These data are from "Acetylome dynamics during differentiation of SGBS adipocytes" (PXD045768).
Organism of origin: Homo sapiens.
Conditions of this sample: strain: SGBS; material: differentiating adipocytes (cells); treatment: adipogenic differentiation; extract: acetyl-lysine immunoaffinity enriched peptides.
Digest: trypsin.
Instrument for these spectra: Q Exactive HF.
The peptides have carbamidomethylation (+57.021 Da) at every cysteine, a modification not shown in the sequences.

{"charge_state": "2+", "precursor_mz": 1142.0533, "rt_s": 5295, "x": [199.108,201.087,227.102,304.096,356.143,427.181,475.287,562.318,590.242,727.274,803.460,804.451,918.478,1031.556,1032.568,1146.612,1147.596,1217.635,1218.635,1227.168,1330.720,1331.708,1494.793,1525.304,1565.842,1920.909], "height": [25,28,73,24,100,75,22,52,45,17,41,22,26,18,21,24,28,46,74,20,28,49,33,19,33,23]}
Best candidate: EAYPEEAYIADLDAK(ac)SGASLK
Confidence: near certain
PTMs: acetylation on K15; Calculated monoisotopic mass: 2282.0954 Da; Error: -1.5 ppm; Share of listed intensity explained: 55%; Bonds covered: 10 of 20; Species: Homo sapiens; Measured neutral mass: 2282.092 Da
Matched peaks: 356.143 (int. PEE), 427.181 (int. PEEA), 562.318 (y6), 1217.635 (y12), 590.242 (b5), 803.460 (y8), 201.087 (b2), 1330.720 (y13), 918.478 (y9), 1146.612 (y11), 475.287 (y5), 1032.568 (y10 13C), 1031.556 (y10)